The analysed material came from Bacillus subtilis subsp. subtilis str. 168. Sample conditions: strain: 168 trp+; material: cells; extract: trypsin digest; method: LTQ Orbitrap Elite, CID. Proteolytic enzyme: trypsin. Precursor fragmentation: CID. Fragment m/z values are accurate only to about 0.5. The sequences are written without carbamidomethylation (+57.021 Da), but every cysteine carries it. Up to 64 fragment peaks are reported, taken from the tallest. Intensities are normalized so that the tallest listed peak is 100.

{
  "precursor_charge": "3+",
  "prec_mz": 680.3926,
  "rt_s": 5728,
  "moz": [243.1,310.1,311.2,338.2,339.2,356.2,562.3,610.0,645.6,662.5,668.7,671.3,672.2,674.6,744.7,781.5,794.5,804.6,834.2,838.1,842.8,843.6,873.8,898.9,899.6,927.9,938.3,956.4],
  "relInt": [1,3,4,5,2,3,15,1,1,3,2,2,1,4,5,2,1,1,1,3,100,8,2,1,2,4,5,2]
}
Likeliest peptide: QGGIPVIRPLQGTVYLAEK
Match confidence: 90%
Next best: n/a
PTMs: none
Monoisotopic mass: 2038.1575 Da
Error: -0.8 ppm
Explained intensity: 77%
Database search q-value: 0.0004
From protein: Uncharacterized protein YjjA (yjjA, O34394)
Organism: Bacillus subtilis
Measured neutral mass: 2038.156 Da
Order not shown by the fragments: Q1-G2, P5-V6, I7-K19
Peak labels: 243.1 (b3), 338.2 (b4-H2O), 356.2 (b4), 562.3 (y15(3+)), 674.6 (parent-H2O(3+)), 744.7 (y13(2+)), 781.5 (b15-H2O(2+)), 838.1 (b16-H2O(2+)), 842.8 (y15(2+)), 927.9 (y17(2+))